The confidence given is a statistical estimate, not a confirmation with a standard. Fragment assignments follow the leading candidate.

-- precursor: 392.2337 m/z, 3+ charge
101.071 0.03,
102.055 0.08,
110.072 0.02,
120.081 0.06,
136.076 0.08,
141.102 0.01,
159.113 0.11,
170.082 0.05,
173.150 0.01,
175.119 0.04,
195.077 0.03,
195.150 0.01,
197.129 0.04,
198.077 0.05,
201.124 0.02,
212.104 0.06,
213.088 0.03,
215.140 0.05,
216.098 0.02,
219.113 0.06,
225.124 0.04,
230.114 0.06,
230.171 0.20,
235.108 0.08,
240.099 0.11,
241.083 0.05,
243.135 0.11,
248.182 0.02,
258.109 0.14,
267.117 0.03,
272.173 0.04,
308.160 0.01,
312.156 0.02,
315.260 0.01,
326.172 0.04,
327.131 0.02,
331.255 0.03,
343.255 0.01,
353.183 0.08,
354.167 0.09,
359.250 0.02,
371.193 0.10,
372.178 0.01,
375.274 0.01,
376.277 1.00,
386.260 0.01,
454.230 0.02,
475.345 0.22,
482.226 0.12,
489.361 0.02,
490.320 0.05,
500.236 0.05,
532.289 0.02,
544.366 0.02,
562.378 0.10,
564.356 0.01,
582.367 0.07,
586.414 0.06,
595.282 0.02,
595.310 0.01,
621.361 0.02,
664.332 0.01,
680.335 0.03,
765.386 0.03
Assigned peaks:
- 101.071: a1
- 102.055: E immonium
- 201.124: int LS
- 215.140: int EL-28
- 225.124: int EL-18
- 230.114: a2
- 230.171: cleaved tag
- 240.099: b2-18
- 241.083: b2-17
- 243.135: int EL
- 258.109: b2
- 353.183: b3-18
- 354.167: b3-17
- 359.250: y1-17
- 371.193: b3
- 372.178: int ELE
- 376.277: y1
- 475.345: y2
- 482.226: b4-18
- 500.236: b4
- 544.366: y3-18
- 562.378: y3
- 595.310: b5-18
Putative IDs:
* QELELSVK[TMT6plex] | high
Mods: a TMT 6/10/11-plex tag on K8 | Calculated monoisotopic mass: 1173.6808 Da | Mass error: -1.3 ppm | Share of listed intensity explained: 67% | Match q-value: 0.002 | Protein's organism: Homo sapiens | Order not fixed by the main ion series: Q1-E2

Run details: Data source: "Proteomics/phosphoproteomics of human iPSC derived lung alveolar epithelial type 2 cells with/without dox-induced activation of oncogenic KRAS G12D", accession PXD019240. The sample originates from Homo sapiens. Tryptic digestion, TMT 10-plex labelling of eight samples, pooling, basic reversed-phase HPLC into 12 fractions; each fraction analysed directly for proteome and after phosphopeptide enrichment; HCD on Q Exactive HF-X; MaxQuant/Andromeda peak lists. Conditions of this sample: strain: iPSC line with NKX2-1 GFP and SFTPC tdTomato reporters; material: iPSC-derived alveolar epithelial type 2 cells; genotype: doxycycline-inducible KRAS G12D in AAVS1; extract: whole proteome; tmt mix: doxycycline vs vehicle. The peptides result from digestion with trypsin. The mass spectrometer was Q Exactive HF-X. Fragment peaks have been charge-reduced to 1+ wherever their charge could be determined.